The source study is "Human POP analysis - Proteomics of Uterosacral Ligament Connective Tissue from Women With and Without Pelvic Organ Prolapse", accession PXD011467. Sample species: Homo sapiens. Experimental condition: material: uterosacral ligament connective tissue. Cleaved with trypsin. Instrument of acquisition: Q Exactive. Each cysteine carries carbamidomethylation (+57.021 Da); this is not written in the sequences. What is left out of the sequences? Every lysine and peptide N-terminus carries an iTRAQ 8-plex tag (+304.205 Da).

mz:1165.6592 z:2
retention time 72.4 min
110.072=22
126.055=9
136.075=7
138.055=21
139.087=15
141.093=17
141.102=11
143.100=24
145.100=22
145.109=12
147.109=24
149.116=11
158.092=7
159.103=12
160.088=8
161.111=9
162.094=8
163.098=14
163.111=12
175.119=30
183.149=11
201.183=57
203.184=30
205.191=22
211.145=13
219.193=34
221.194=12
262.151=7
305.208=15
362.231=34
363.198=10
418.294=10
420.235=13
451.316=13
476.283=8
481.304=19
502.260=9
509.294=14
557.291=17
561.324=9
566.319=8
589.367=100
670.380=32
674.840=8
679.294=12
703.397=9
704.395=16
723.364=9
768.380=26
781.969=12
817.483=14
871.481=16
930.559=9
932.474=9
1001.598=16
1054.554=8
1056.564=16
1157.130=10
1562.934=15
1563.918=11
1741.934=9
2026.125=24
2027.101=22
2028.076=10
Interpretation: GFGSDKEAILDIITSR
ID confidence: near certain
Chemical formula: C89[13C]14H172N26[15N]2O32
Calculated mass: 2329.3103 Da
Mass error: -2.8 ppm
Explained intensity: 35%
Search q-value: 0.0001
Source protein: Annexin A6 (ANXA6, P08133)
Residues: 35-50
Taxon: Homo sapiens
Order not shown by the fragments: S4-D5, K6-E7
Fragment assignments: 158.092 (y1-17), 175.119 (y1), 262.151 (y2), 362.231 (b1), 363.198 (y3), 476.283 (y4), 481.304 (a2), 509.294 (b2), 566.319 (b3), 589.367 (y5), 704.395 (y6), 768.380 (b5), 781.969 (y11^2), 817.483 (y7), 871.481 (b11^2), 930.559 (y8), 1001.598 (y9), 1157.130 (prec-17^2), 1562.934 (y11), 1741.934 (b11)